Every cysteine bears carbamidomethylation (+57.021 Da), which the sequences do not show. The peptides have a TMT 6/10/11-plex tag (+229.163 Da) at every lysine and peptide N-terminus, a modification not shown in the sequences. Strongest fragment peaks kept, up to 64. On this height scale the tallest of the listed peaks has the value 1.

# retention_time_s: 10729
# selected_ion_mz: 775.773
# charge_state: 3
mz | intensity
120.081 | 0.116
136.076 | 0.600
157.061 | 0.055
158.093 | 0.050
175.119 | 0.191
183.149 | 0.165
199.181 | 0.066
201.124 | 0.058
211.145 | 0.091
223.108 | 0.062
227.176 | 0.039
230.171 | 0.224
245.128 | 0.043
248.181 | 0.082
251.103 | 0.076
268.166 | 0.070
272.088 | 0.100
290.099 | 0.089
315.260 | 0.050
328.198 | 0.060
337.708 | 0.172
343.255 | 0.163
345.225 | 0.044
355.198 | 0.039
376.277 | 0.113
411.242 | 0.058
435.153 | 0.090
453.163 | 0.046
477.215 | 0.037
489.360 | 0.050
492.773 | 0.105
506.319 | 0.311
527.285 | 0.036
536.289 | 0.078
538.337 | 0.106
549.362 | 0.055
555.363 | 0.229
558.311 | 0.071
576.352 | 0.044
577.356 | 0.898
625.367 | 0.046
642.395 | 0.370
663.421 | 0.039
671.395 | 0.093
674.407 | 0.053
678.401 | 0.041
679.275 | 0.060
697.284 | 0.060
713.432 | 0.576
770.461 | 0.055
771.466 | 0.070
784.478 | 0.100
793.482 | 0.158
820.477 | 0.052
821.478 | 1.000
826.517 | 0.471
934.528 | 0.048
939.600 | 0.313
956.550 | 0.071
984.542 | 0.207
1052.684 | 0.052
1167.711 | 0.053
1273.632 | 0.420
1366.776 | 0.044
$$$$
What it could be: {"LYAPFYSSDILIASPLGLR": "secure, 99%"}
Modified residues: only the fixed ones
Formula: C108[13C]4H174N23[15N]O29
Calculated monoisotopic mass: 2324.2983 Da
Share of listed intensity explained: 84%
Backbone bonds with an ion: 15 of 18
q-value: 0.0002
Source protein: U3 small nucleolar RNA-associated protein 25 homolog (UTP25, Q68CQ4)
Residues the ladder does not order: P15-L16, G17-L18
Peak annotations:
| m/z | ion |
|---|---|
| 175.119 | y_1 |
| 345.225 | y_3 |
| 555.363 | y_5 |
| 642.395 | y_6 |
| 713.432 | y_7 |
| 826.517 | y_8 |
| 939.600 | y_9 |
| 1052.684 | y_10 |
| 1167.711 | y_11 |
| 671.395 | y_13++ |
| 343.255 | b_1 |
| 506.319 | b_2 |
| 577.356 | b_3 |
| 674.407 | b_4 |
| 821.478 | b_5 |
| 984.542 | b_6 |
| 1273.632 | b_9 |
| 158.093 | y_1-NH3 |
| 328.198 | y_3-NH3 |
| 538.337 | y_5-NH3 |
| 625.367 | y_6-NH3 |
| 315.260 | a_1 |
| 549.362 | a_3 |
| 793.482 | a_5 |
| 956.550 | a_6 |
| 183.149 | internal-PL-CO |
| 199.181 | internal-IL-CO |
| 211.145 | internal-PL |
| 223.108 | internal-YS-CO |
| 227.176 | internal-IL |
| 245.128 | internal-PF |
| 251.103 | internal-YS |
| 268.166 | internal-PLG |
| 272.088 | internal-SSD-H2O |
| 290.099 | internal-SSD |
| 355.198 | internal-SPLG |
| 453.163 | internal-YSSD |
| 697.284 | internal-PFYSSD |
| 120.081 | immonium F |
| 136.076 | immonium Y |
| 230.171 | cleaved tag |

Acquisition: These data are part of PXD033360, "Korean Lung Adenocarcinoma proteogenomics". Sample species: Homo sapiens. The sample: material: lung tissue; clinical group: never-smoker lung adenocarcinoma without EGFR or ALK alteration; extract: tryptic peptides, high-pH reversed-phase fraction, global proteome; fraction: 3. Enzyme: trypsin. Instrument used: Q Exactive. Fragmentation used: HCD.